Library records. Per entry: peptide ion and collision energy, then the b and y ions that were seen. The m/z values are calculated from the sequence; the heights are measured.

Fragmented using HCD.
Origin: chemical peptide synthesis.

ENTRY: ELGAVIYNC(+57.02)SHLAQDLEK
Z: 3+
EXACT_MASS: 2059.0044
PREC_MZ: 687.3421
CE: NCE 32
147.113  193 <y1>
243.134  132 <b2>
276.155  132 <y2>
300.155  93 <b3>
371.193  74 <b4>
389.239  177 <y3>
470.261  27 <b5>
504.266  89 <y4>
600.788  151 <y10++>
632.325  77 <y5>
657.809  439 <y11++>
703.362  301 <y6>
739.341  1000 <y12++>
795.883  809 <y13++>
816.446  210 <y7>
845.417  395 <y14++>
880.935  19 <y15++>
909.446  302 <y16++>
953.505  189 <y8>
1040.537  161 <y9>
1200.568  141 <y10>
1314.611  150 <y11>
//

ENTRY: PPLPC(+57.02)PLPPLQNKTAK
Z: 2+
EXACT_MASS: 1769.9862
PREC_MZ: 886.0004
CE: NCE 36
147.113  101 <y1>
195.113  229 <b2>
218.150  86 <y2>
308.197  499 <b3>
319.198  197 <y3>
405.250  180 <b4>
447.293  47 <y4>
498.795  134 <y9++>
561.336  113 <y5>
565.280  256 <b5>
689.394  37 <y6>
732.406  88 <y13++>
775.417  891 <b7>
777.429  161 <b14++>
812.948  39 <b15++>
872.470  41 <b8>
899.531  88 <y8>
996.584  1000 <y9>
1082.607  204 <b10>
1206.720  217 <y11>
1210.665  118 <b11>
1324.708  42 <b12>
1463.804  98 <y13>
//

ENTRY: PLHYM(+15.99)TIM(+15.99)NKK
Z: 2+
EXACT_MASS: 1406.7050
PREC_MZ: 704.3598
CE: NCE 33
147.113  434 <y1>
211.144  123 <b2>
275.208  135 <y2>
348.203  592 <b3>
536.286  196 <y4>
599.291  1000 <y9++>
655.833  343 <y10++>
750.418  230 <y6>
897.453  221 <y7>
1019.469  133 <b8>
1060.517  395 <y8>
//

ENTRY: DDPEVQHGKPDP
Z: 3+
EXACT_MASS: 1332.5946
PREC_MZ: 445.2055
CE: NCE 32
116.071  1000 <y1>
231.061  340 <b2>
231.098  119 <y2>
325.666  60 <y6++>
328.150  246 <y3>
439.230  175 <y8++>
456.245  56 <y4>
503.751  466 <y9++>
513.267  198 <y5>
552.278  554 <y10++>
650.326  161 <y6>
778.384  26 <y7>
877.453  60 <y8>
1006.495  33 <y9>
//

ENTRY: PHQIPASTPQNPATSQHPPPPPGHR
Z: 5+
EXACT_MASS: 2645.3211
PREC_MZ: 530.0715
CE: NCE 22
175.119  32 <y1>
235.119  48 <b2>
238.634  19 <b4++>
287.161  118 <b5++>
322.679  56 <b6++>
363.178  50 <b3>
366.195  37 <b7++>
369.199  37 <y3>
416.719  74 <b8++>
427.735  185 <y8++>
466.252  286 <y4>
476.262  224 <b4>
492.588  396 <y14+++>
496.265  34 <y9++>
529.275  93 <b10++>
530.603  1000 <y15+++>
563.305  65 <y5>
586.296  193 <b11++>
603.810  84 <y11++>
605.640  957 <y17+++>
639.322  144 <y18+++>
644.352  122 <b6>
654.334  515 <y12++>
660.358  136 <y6>
668.333  64 <y19+++>
689.852  66 <y13++>
724.363  55 <y21+++>
731.383  93 <b7>
738.379  167 <y14++>
795.400  89 <y15++>
832.431  194 <b8>
854.463  60 <y8>
//

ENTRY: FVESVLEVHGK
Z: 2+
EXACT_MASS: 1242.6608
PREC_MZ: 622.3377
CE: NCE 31
147.113  193 <y1>
204.134  170 <y2>
247.144  739 <b2>
341.193  422 <y3>
376.187  149 <b3>
434.748  39 <y8++>
440.262  166 <y4>
463.219  82 <b4>
499.269  152 <y9++>
548.803  66 <y10++>
562.287  59 <b5>
569.304  235 <y5>
675.371  40 <b6>
682.388  492 <y6>
781.457  194 <y7>
868.489  493 <y8>
997.531  1000 <y9>
1096.600  58 <y10>
//